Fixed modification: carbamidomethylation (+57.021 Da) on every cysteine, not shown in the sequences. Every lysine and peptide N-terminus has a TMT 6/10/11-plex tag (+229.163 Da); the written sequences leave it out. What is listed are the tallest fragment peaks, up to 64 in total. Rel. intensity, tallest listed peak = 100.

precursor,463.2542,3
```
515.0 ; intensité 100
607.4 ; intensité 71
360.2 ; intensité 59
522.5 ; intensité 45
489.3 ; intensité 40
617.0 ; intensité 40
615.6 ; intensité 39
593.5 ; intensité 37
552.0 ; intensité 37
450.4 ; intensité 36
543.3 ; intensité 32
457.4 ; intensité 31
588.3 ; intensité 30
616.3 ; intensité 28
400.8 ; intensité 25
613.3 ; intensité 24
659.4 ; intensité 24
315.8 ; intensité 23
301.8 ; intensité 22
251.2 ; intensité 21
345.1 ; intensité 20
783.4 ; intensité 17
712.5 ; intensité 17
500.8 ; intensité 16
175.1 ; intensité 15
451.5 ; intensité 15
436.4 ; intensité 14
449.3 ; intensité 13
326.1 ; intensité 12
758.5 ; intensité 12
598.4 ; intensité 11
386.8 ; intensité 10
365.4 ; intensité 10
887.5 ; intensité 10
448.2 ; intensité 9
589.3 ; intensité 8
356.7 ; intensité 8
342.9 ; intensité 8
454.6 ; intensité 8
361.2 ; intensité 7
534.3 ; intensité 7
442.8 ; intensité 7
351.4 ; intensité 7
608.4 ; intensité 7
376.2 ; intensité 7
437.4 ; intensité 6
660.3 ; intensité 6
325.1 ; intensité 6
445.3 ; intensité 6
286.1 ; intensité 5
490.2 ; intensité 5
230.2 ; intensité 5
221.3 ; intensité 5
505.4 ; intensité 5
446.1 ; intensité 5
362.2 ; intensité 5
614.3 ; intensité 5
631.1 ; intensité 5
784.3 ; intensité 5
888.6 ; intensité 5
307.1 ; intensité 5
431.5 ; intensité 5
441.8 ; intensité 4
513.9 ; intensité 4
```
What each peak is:
- 175.1: y1
- 251.2: b2^2
- 315.8: b3^2
- 345.1: b1
- 360.2: y3
- 361.2: y3 13C
- 365.4: b4^2
- 400.8: b5^2
- 450.4: b6^2
- 457.4: parent-18^3
- 489.3: y4
- 490.2: y4 13C
- 515.0: b7^2
- 522.5: y9^2
- 543.3: b8^2
- 588.3: y5
- 589.3: y5 13C
- 598.4: b9-18^2
- 607.4: b9^2
- 613.3: b3-17
- 614.3: b3-17 13C
- 659.4: y6
- 660.3: y6 13C
- 758.5: y7
- 783.4: b5-17
- 784.3: b5-17 13C
- 887.5: y8
- 888.6: y8 13C
Match: DREVAVEGQR [firm]
Formula: C54[13C]4H99N18[15N]O20 | Theoretical neutral mass: 1386.7418 Da | Intensity explained: 61% | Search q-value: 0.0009

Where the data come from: The sample was taken from Mus musculus. The proteins were cleaved with trypsin. Tandem mass spectra were obtained on Orbitrap Fusion Lumos by means of CID fragmentation. Low-resolution MS/MS; allow 0.5 m/z on fragment masses.